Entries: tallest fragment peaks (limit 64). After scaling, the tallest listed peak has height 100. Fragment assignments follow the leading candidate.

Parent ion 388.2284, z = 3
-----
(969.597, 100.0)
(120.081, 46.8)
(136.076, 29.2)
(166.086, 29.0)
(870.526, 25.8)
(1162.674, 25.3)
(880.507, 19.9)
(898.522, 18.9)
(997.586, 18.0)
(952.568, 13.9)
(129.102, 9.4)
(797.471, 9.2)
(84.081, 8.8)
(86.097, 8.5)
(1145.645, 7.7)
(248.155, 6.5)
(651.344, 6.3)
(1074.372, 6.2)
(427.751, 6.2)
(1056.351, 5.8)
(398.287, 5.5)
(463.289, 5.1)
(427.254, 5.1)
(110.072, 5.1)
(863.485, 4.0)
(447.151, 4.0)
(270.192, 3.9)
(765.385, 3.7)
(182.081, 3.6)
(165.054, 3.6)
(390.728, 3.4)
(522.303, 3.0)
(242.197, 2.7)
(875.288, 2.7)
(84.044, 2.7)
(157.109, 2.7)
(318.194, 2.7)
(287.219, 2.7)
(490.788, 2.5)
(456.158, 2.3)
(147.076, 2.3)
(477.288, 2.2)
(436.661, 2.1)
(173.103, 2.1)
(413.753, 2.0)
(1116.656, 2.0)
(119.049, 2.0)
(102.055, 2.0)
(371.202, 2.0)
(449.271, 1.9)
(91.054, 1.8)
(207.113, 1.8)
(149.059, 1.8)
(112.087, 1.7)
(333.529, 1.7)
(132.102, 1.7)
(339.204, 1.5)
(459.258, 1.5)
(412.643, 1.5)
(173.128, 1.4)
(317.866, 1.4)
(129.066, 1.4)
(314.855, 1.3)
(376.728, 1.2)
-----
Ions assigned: 166.086 -> y1 | 522.303 -> y4 | 651.344 -> y5 | 765.385 -> y6 | 270.192 -> b2 | 398.287 -> b3 | 797.471 -> b6 | 898.522 -> b7 | 997.586 -> b8 | 248.155 -> b4-NH3++ | 390.728 -> b6-NH3++ | 880.507 -> b7-H2O | 490.788 -> b8-NH3++ | 242.197 -> a2 | 870.526 -> a7 | 969.597 -> a8 | 1162.674 -> parent | 84.044 -> E-H2O immonium | 84.081 -> K-NH3 immonium | 86.097 -> L/I immonium | 102.055 -> E immonium | 112.087 -> R-NH3 immonium | 120.081 -> F immonium
Top hit: RLKNERTVF
ID confidence: very high, 99%
Alternative assignments: none
Modified residues: none
Elemental formula: C51H87N17O14
Calculated mass: 1161.6618 Da
Matched intensity: 69%
Protein match: RNA-binding protein 34 (RBM34, P42696)
Taxon: Homo sapiens
Precursor neutral mass: 1161.663 Da
Order taken from the database: R1-L2

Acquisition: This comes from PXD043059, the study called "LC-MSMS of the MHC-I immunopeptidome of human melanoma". The sample originates from Homo sapiens. Sample details: extract: MHC class I immunoprecipitated peptides. Digestion protocol: none (no protease). Which instrument? orbitrap.